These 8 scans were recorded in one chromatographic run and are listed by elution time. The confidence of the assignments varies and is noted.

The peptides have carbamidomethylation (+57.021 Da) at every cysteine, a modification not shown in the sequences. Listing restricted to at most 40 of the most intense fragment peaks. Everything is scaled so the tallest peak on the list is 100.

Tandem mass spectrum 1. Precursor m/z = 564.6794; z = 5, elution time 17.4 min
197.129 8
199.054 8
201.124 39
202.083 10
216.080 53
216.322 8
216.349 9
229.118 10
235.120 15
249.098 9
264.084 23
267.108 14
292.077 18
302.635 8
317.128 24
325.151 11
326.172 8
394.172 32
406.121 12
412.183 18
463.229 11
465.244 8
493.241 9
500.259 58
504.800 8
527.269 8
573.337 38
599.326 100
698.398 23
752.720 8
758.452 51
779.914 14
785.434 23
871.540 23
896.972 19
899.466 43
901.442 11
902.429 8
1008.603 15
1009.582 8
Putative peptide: GVCMNPVEHPHGGGNHQHIGKPSTIR selected as M+3
Confidence in the match: highly likely, 90%
Other contenders: nothing close
Calculated mass: 2815.3507 Da
Bonds covered: 7 of 25
From protein: Large ribosomal subunit protein uL2 (EmuJ_000078000, A0A087VXK9)
Measured neutral mass: 2818.361 Da (M+3 peak)
Stretches of unproven order: G1-C3, M4-H9, P10-H11, G12-Q17, G20-K21, P22-R26
Ion assignments: {"317.128": "b3", "326.172": "internal PVE", "406.121": "internal CMN", "463.229": "internal PVEH", "504.800": "y9^2", "573.337": "y5", "758.452": "y7", "779.914": "y15^2", "871.540": "y8", "896.972": "y17^2", "1008.603": "y9"}

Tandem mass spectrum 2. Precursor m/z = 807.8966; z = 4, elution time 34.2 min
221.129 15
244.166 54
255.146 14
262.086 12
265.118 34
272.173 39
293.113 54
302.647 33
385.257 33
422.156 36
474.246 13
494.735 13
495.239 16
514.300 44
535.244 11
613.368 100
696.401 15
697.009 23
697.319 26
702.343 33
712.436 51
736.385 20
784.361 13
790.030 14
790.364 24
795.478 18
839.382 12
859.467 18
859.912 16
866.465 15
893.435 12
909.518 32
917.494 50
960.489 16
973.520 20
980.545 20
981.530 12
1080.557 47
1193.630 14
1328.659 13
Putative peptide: HGPISPFHDINLHHDSSNTFNM[+15.9949]VVEIPR selected as M+2
Confidence in the match: highly likely, 85%
Other contenders: another sequence or form [less likely, 15%]
Calculated mass: 3225.5414 Da
Bonds covered: 10 of 27
From protein: Inorganic pyrophosphatase (EmuJ_000487400, A0A068Y611)
Measured neutral mass: 3227.557 Da (M+2 peak)
Stretches of unproven order: H1-F7, H8-D9, I10-L12, H13-F20, P27-R28
Ion assignments: {"255.146": "y2-NH3", "272.173": "y2", "385.257": "y3", "474.246": "b5-H2O", "494.735": "b9^2", "495.239": "b9^2 isotope", "514.300": "y4", "613.368": "y5", "712.436": "y6", "736.385": "b7", "790.030": "b21^3", "790.364": "b21^3 isotope", "795.478": "y7-CH4SO", "859.467": "y7", "909.518": "y8-CH4SO", "973.520": "y8", "1328.659": "b12"}

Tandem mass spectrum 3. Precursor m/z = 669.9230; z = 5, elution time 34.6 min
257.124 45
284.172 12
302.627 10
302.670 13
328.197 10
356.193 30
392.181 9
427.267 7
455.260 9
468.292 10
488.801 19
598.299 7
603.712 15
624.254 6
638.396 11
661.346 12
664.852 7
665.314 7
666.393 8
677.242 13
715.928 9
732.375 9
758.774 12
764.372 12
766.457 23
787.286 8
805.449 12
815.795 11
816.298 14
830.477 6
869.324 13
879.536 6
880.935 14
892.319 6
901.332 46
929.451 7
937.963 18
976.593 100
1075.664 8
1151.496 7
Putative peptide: GGSMHM[+15.9949]YCHEFYGGNGIVGAQVPLGAGIALHK selected as M+1
Confidence in the match: about even, 50%
Other contenders: GGSM[+15.9949]HMYCHEFYGGNGIVGAQVPLGAGIALHK selected as M+1 [about even, 40%]
Positional isomers that this scan does not fully resolve.
From protein: Pyruvate dehydrogenase E1 component subunit alpha (A0A068Y8I5)
Measured neutral mass: 3344.579 Da (M+1 peak)
Ion assignments (best match): {"257.124": "internal GAQ", "284.172": "y2", "356.193": "internal VGAQ", "468.292": "y4", "488.801": "y10^2", "603.712": "b10^2", "638.396": "y6", "666.393": "y14^2", "677.242": "b11^2", "715.928": "y15^2", "758.774": "b12^2", "766.457": "y8", "787.286": "b13^2", "815.795": "b14^2", "816.298": "b14^2 isotope", "879.536": "y9", "892.319": "b16-H2O^2", "901.332": "b16^2", "976.593": "y10", "1075.664": "y11"}

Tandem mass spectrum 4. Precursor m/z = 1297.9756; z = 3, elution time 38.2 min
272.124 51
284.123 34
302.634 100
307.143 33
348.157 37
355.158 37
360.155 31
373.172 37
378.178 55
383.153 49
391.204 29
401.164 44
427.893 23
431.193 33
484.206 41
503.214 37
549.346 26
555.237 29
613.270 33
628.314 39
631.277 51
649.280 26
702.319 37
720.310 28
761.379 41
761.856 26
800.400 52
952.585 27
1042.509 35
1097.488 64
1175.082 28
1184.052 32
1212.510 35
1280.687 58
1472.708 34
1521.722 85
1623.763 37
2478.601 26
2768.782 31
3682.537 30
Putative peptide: EAAEFTAQVIVLNHPGEIGAGYTPVLDCHTAHIACK selected as M+2
Confidence in the match: more likely than not, 70%
Other contenders: EAAEFTAQVIVLN[+0.9840]HPGEIGAGYTPVLDCHTAHIACK selected as M+1 [less likely, 20%]
The extra dalton could be deamidation or an isotope peak.
Measured neutral mass: 3890.905 Da (M+2 peak)
Ion assignments (best match): {"272.124": "b3", "284.123": "internal PGE", "307.143": "y2", "373.172": "a4", "378.178": "y3", "383.153": "b4-H2O", "401.164": "b4", "628.314": "y5", "631.277": "b6-H2O", "649.280": "b6", "702.319": "b7-H2O", "720.310": "b7", "761.379": "y13^2", "800.400": "y7", "1042.509": "y19^2", "1097.488": "y9", "1175.082": "y22-H2O^2", "1184.052": "y22^2", "1212.510": "y10", "1521.722": "y13"}

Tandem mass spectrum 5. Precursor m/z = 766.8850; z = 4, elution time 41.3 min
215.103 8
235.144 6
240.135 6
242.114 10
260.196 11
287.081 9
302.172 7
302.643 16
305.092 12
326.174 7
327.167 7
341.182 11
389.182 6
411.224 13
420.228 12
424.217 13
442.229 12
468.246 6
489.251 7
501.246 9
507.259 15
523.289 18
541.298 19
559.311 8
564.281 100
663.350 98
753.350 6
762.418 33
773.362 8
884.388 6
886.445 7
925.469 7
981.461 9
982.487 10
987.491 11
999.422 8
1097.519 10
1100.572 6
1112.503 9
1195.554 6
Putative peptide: SLTGTVIDSGDGVTHVMPVVDGYVVGSCIK selected as M+2
Confidence in the match: highly likely, 90%
Other contenders: nothing close
Calculated mass: 3061.5100 Da
Bonds covered: 9 of 29
From protein: Actin protein 3B (EmuJ_000292600, A0A068XZE9)
Measured neutral mass: 3063.511 Da (M+2 peak)
Stretches of unproven order: S1-T3, G4-V6, I7-V20, D21-Y23, I29-K30
Ion assignments: {"215.103": "internal VD", "260.196": "y2", "287.081": "internal GSC-H2O", "302.172": "b3", "305.092": "internal GSC", "341.182": "b4-H2O", "411.224": "internal PVVD", "420.228": "y3", "442.229": "b5-H2O", "468.246": "internal PVVDG", "489.251": "y4-H2O", "507.259": "y4", "541.298": "b6-H2O", "559.311": "b6", "564.281": "y5", "663.350": "y6", "762.418": "y7", "1097.519": "y10"}

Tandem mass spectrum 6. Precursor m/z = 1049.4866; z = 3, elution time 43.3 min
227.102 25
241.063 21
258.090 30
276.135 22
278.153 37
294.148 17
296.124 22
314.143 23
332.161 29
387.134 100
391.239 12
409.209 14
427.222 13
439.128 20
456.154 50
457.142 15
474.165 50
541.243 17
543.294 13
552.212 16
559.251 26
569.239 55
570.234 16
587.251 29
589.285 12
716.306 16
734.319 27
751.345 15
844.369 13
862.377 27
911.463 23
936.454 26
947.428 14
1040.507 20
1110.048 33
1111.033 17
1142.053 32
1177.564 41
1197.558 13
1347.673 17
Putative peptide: CPESLFQPSFLGM[+15.9949]ESAGIHESTFNAIMK selected as M+2
Confidence in the match: highly likely, 90%
Other contenders: nothing close
Calculated mass: 3143.4402 Da
Bonds covered: 12 of 27
Measured neutral mass: 3145.438 Da (M+2 peak)
Stretches of unproven order: C1-P2, P8-A16, G17-I18, S21-A25, M27-K28
Ion assignments: {"227.102": "internal PE", "258.090": "b2", "276.135": "internal FQ", "278.153": "y2", "332.161": "internal PSF", "387.134": "b3", "391.239": "y3", "427.222": "internal PESL", "456.154": "b4-H2O", "474.165": "b4", "559.251": "a5", "569.239": "b5-H2O", "587.251": "b5", "589.285": "y10^2", "716.306": "b6-H2O", "734.319": "b6", "844.369": "b7-H2O", "862.377": "b7", "911.463": "y8", "1040.507": "y9", "1110.048": "y21-CH4SO^2", "1142.053": "y21^2", "1177.564": "y10", "1197.558": "y22-NH3^2", "1347.673": "y12"}

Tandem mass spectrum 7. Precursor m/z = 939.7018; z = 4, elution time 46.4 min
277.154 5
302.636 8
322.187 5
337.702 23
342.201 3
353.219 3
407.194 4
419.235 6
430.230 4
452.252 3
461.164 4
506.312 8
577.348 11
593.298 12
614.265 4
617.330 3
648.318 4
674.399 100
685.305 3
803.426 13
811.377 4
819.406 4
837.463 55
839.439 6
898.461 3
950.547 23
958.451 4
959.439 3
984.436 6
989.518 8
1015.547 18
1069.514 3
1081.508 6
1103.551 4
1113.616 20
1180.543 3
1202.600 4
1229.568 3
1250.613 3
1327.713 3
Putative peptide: SVKDYPIWNFDGSSTGQAEGSNSDVYLYPAAIFR selected as M+1
Confidence in the match: highly likely, 85%
Other contenders: another sequence or form [less likely, 15%]
Calculated mass: 3753.7587 Da
Bonds covered: 14 of 33
From protein: Glutamine synthetase (EmuJ_000959900, A0A068YI65)
Measured neutral mass: 3754.778 Da (M+1 peak)
Stretches of unproven order: S1-D4, P6-I7, D11-S23, D24-V25, A31-I32, F33-R34
Ion assignments: {"277.154": "internal YL", "322.187": "y2", "337.702": "y6^2", "353.219": "internal PAAI", "407.194": "internal KDY", "419.235": "y7^2", "430.230": "b4", "506.312": "y4", "577.348": "y5", "593.298": "b5", "674.399": "y6", "803.426": "b7", "837.463": "y7", "950.547": "y8", "989.518": "b8", "1103.551": "b9", "1113.616": "y9", "1250.613": "b10", "1327.713": "y11"}

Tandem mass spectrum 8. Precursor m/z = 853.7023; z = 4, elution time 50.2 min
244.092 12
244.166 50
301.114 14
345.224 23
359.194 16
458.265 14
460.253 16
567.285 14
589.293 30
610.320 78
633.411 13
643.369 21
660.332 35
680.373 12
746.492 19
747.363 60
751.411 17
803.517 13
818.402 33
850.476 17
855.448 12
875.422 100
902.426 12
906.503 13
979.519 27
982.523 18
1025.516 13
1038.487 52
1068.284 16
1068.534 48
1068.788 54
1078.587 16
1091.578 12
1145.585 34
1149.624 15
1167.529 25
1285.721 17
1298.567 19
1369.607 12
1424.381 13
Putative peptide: ILGVHLLGPQAGELINEGVLAM[+15.9949]EYGASAEDVAR selected as M+3
Confidence in the match: highly likely, 90%
Other contenders: nothing close
Calculated mass: 3407.7395 Da
Bonds covered: 14 of 32
From protein: Dihydrolipoyl dehydrogenase (EmuJ_000870200, A0A068Y997)
Measured neutral mass: 3410.780 Da (M+3 peak)
Stretches of unproven order: I1-L6, P9-E13, L14-G18, V19-M22, V31-R33
Ion assignments: {"244.092": "internal NE", "301.114": "internal NEG", "345.224": "y3", "460.253": "y4", "589.293": "y5", "633.411": "b6", "643.369": "b13^2", "660.332": "y6", "746.492": "b7", "747.363": "y7", "803.517": "b8", "818.402": "y8", "875.422": "y9", "906.503": "b18^2", "1038.487": "y10", "1167.529": "y11", "1285.721": "b13"}

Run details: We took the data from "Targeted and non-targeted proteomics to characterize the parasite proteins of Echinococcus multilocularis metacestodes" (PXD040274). The biological material was derived from Echinococcus multilocularis. The sample: material: metacestode vesicle tissue; method: nanoLC C18, Q Exactive, data-dependent label-free. The digesting enzyme was trypsin. Fragmentation | HCD.